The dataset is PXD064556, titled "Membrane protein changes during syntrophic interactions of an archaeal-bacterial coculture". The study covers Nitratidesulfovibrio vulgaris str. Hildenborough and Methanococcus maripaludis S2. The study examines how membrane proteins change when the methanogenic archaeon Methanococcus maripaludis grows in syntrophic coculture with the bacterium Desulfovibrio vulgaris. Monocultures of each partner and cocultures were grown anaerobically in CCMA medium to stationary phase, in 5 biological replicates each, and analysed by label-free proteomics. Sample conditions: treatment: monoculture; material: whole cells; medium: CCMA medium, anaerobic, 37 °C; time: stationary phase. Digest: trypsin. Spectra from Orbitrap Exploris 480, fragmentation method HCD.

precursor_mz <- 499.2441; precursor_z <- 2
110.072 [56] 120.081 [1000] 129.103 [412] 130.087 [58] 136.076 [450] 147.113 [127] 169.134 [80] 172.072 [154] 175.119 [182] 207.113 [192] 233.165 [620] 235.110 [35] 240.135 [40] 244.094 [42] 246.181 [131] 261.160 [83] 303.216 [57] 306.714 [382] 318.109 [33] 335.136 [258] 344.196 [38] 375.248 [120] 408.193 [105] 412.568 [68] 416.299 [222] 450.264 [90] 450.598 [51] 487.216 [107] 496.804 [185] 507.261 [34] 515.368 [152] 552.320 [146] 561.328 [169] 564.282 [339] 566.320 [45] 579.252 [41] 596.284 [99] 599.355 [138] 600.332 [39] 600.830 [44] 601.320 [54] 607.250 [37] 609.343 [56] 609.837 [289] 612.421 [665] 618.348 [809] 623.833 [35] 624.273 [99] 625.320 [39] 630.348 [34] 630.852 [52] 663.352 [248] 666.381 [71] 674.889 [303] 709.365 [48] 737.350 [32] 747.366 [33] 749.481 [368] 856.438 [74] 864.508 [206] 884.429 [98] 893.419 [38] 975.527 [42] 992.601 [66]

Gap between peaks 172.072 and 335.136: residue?
The gap equals 163.064 and corresponds to tyrosine (Y), which has a residue mass of 163.063.

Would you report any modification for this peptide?
Yes. Present: oxidation on M8.

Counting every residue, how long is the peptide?
Residues: 10.

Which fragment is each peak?
  129.10 y1-H2O+
  130.09 y1-NH3+
  136.08 imm Y
  147.11 y1+
  172.07 b2+
  318.11 b3-NH3+
  335.14 b3+
  344.20 y4-CH4SO+
  408.19 y4+
  507.26 y5+
  564.28 y6+
  599.36 y7-CH4SO+
  663.35 y7+

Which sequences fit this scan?
NGYVGVGM[Oxidation]GK - 99%
Further peaks fit a co-eluting peptide: FLNEKDHPVLKR, charge 3, m/z 499.29; its peaks: y1+ 175.12, b2+ 261.16, y2+ 303.22, y3+ 416.30, y4+ 515.37, y5+ 612.42, b6+ 747.37, y6+ 749.48, y7+ 864.51, b7+ 884.43, y8+ 992.60